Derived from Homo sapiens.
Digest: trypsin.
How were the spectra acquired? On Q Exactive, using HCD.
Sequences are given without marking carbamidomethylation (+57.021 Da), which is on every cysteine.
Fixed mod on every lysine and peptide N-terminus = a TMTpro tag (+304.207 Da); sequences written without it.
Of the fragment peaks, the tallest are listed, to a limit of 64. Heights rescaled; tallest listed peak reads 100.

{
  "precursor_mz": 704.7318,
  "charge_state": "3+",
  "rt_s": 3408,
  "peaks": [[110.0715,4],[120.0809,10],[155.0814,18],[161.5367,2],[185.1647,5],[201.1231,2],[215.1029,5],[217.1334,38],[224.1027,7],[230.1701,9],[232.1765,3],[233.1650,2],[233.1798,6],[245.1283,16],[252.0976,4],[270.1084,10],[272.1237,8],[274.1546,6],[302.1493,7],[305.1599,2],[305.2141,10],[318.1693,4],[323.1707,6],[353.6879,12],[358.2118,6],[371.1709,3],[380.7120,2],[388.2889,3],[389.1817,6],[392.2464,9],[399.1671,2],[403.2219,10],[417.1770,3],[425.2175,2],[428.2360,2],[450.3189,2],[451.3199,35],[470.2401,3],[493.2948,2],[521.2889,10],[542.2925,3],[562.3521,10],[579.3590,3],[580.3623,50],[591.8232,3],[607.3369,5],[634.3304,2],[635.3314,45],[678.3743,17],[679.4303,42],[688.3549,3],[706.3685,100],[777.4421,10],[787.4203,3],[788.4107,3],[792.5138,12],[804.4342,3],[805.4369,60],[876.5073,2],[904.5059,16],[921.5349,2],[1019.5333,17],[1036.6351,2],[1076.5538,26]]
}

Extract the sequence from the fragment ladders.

Precursor (3+) at m/z 704.7318: neutral mass 2111.174 Da.

In the y series, reading runs from the C-terminus and begins at water plus a proton (19.018):
y1 451.3199: +432.3021 = K(+304.21)
y2 580.3623: +129.0424 = E
y3 679.4303: +99.0680 = V
y4 792.5138: +113.0835 = L/I
y6 1036.6351: +244.1213 = a gap that may be F + P, or L/I + M (this step gives no order)
Remainder from the last y ion to MH+: 1075.55 = an unassigned stretch

b series, N-terminal end first, starting from the mass of a proton (1.007):
b1 392.2464: +391.2391 = S with the terminal +304.21
b2 521.2889: +129.0425 = E
b3 635.3314: +114.0425 = N
b4 706.3685: +71.0371 = A
b5 805.4369: +99.0684 = V
b6 904.5059: +99.0690 = V
b7 1019.5333: +115.0274 = D
b8 1076.5538: +57.0205 = G

Putting the steps together: SENAVVDG[gap 244.1213]LVEK. This is not a full sequence. Leu and Ile weigh the same, so both are written L.

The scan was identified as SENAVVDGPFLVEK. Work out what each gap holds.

244.1213: PF, 244.121 by calculation
Whole peptide: calculated 2111.176 Da, measured 2111.174.

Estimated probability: 99%
Marked peaks: 120.0809 (imm F) | 155.0814 (int(GP)) | 215.1029 (int(VD)) | 217.1334 (int(PF-CO)) | 245.1283 (int(PF)) | 270.1084 (int(DGP)) | 272.1237 (int(VDG)) | 302.1493 (int(GPF)) | 305.2141 (tag ion) | 358.2118 (int(PFL)) | 392.2464 (b1) | 417.1770 (int(DGPF)) | 451.3199 (y1) | 493.2948 (a2) | 521.2889 (b2) | 562.3521 (y2-H2O) | 580.3623 (y2) | 607.3369 (a3) | 635.3314 (b3) | 678.3743 (a4) | 679.4303 (y3) | 688.3549 (b4-H2O) | 706.3685 (b4) | 777.4421 (a5) | 787.4203 (b5-H2O) | 788.4107 (b5-NH3) | 792.5138 (y4) | 805.4369 (b5) | 876.5073 (a6) | 904.5059 (b6) | 1019.5333 (b7) | 1036.6351 (y6) | 1076.5538 (b8)